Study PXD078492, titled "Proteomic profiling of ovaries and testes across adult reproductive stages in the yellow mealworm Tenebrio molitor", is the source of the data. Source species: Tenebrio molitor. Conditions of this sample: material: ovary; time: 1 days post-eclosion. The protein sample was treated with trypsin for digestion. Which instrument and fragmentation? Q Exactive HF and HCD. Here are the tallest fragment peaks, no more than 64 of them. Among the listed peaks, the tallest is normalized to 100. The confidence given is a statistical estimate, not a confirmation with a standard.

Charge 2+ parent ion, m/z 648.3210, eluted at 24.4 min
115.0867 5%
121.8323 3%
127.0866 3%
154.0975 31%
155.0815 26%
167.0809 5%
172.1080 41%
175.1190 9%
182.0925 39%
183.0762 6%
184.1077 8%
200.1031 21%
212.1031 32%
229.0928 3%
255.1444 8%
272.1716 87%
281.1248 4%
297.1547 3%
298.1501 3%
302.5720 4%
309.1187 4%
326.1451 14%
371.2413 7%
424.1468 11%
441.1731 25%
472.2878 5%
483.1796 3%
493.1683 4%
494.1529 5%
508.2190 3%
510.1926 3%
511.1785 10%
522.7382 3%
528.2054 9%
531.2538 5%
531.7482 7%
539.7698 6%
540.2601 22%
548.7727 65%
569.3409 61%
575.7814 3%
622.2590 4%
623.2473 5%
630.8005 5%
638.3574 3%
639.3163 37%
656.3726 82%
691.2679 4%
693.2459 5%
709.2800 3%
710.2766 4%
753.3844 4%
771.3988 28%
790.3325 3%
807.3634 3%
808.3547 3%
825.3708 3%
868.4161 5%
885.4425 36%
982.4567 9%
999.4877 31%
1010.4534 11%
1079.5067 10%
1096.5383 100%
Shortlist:
- QAPNNDSPTVPR, 0.99
Chemical formula: C53H86N18O20
Monoisotopic mass: 1294.6266 Da
Precursor mass error: +0.7 ppm
Matched intensity: 82%
Bond coverage: 10 of 11
Residues the ladder does not order: Q1-A2
Fragment annotation: 175.1190 -> y(1), 272.1716 -> y(2), 371.2413 -> y(3), 472.2878 -> y(4), 569.3409 -> y(5), 656.3726 -> y(6), 771.3988 -> y(7), 885.4425 -> y(8), 999.4877 -> y(9), 1096.5383 -> y(10), 548.7727 -> y(10)^2, 200.1031 -> b(2), 297.1547 -> b(3), 255.1444 -> y(2)-NH3, 638.3574 -> y(6)-H2O, 753.3844 -> y(7)-H2O, 868.4161 -> y(8)-NH3, 982.4567 -> y(9)-NH3, 1079.5067 -> y(10)-NH3, 539.7698 -> y(10)-H2O^2, 540.2601 -> y(10)-NH3^2, 575.7814 -> y(11)-NH3^2, 182.0925 -> b(2)-H2O, 183.0762 -> b(2)-NH3, 508.2190 -> b(5)-NH3, 622.2590 -> b(6)-H2O, 623.2473 -> b(6)-NH3, 710.2766 -> b(7)-NH3, 172.1080 -> a(2), 639.3163 -> precursor-H2O^2, 184.1077 -> int. PN-CO, 212.1031 -> int. PN, 229.0928 -> int. NN, 326.1451 -> int. PNN, 441.1731 -> int. PNND, 528.2054 -> int. PNNDS